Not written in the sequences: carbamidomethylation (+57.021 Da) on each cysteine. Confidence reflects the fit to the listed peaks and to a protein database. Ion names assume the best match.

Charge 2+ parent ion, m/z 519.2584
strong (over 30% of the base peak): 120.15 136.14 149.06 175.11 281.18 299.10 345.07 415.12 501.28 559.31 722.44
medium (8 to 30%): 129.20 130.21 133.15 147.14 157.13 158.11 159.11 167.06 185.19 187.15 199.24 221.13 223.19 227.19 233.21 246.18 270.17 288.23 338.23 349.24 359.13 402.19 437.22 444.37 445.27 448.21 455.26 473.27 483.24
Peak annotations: y1 +R 175.11 | y2 +A 246.18 | y3 +V 345.07 | y4 +V 444.37 | y5 +D 559.31 | y6 +Y 722.44 | y1-18 157.13 | a2 288.23 | Imm-Y 136.14 | Imm-W 159.11
Call: EWYDVVAR (0.99)
Modifications: none | Theoretical neutral mass: 1036.4978 Da | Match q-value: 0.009 | Source protein: Uncharacterized protein (Tb08.5H5.480, Q57UJ2) | Location: 329-336 | Protein's organism: Trypanosoma brucei | Residues whose order the peaks leave open: E1-W2

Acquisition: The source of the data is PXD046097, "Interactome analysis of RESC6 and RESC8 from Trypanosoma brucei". The sample originates from Trypanosoma brucei. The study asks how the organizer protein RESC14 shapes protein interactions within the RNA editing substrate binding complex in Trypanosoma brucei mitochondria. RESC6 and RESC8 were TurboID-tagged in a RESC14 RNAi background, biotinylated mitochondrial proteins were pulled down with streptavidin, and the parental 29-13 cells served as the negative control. Conditions of this sample: strain: procyclic form 29-13; material: mitochondrial extract; extract: streptavidin pulldown of biotinylated proteins; genotype: RESC8-TurboID, RESC14 RNAi. The protease used was trypsin. The peptide ions were fragmented by HCD; the mass spectrometer was Orbitrap Fusion Lumos. Fragment masses are of low resolution, good to about 0.5 m/z.